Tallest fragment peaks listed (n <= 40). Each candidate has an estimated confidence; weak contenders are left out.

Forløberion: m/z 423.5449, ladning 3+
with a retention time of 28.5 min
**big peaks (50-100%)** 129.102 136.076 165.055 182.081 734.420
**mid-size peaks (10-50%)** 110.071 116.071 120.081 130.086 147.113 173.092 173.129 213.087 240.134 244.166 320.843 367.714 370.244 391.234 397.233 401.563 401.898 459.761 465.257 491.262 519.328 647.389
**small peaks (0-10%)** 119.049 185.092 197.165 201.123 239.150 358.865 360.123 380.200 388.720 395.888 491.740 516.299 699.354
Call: KQIKPDM[Oxidation]ETY (toss-up)
Observed mass: 1267.613 Da
Peak annotations:
- 120.08: b2-H2O++
- 136.08: imm Y
- 182.08: y1
- 239.15: b2-H2O
- 240.13: b2-NH3
- 360.12: int PDM[Oxidation]
- 370.24: b3

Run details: Derived from Homo sapiens. Prep note: protease digestion skipped. The spectra come from Orbitrap Fusion Lumos, and fragmentation was by HCD.